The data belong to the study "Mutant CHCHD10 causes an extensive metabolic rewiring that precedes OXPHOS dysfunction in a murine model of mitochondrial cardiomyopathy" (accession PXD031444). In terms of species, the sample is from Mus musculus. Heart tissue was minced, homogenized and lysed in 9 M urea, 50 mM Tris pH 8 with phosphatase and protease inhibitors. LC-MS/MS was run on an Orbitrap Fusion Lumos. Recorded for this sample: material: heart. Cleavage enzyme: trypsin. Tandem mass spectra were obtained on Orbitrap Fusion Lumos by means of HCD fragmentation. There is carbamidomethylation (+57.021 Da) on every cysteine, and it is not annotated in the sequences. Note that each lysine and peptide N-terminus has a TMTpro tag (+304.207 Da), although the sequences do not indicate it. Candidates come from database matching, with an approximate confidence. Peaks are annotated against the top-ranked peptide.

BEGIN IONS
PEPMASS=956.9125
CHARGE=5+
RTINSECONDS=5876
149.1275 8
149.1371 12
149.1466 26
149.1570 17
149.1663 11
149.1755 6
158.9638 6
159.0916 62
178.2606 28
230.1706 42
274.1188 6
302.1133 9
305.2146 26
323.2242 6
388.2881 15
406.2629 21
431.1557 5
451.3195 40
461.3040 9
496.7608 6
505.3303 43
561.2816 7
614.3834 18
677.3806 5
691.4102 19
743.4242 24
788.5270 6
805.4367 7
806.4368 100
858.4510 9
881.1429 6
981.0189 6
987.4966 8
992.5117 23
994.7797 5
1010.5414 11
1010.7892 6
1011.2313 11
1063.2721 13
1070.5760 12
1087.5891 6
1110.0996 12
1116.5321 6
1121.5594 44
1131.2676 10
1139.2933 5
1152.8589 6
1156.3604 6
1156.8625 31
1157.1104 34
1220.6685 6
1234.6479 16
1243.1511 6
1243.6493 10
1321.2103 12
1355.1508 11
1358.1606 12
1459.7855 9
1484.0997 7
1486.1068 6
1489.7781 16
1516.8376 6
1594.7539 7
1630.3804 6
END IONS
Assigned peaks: 451.3195 is y1+ +K | 614.3834 is y2+ +Y | 743.4242 is y3+ +E | 858.4510 is y4+ +D | 987.4966 is y5+ +E | 1116.5321 is y6+ +E | 981.0189 is y11++ | 1321.2103 is y16++ | 881.1429 is y16+++ | 1139.2933 is y20+++ | 1220.6685 is y22+++ +LM | 406.2629 is b1+ +T | 505.3303 is b2+ +V | 691.4102 is b3+ +W | 806.4368 is b4+ +D | 992.5117 is b5+ +W | 1121.5594 is b6+ +E | 1234.6479 is b7+ +L | 1594.7539 is b10+ +MND | 1070.5760 is b12++ +IK | 1110.0996 is b13-H2O++ | 274.1188 is int WD-CO | 302.1133 is int WD | 431.1557 is int DWE | 159.0916 is Imm-W | 305.2146 is cleaved tag
Plausible peptides:
  TVWDWELMNDIKPIWQRPSKEVEEDEYK (very strong)
Modified residues: only the fixed ones
Elemental formula: C194[13C]28H339N43[15N]8O62S
Calculated mass: 4779.5365 Da
Precursor mass error: -2.2 ppm
Bonds covered: 17 of 27
Organism: Mus musculus
Residues whose order the peaks leave open: N9-D10, I11-K12, P13-R17, P18-V22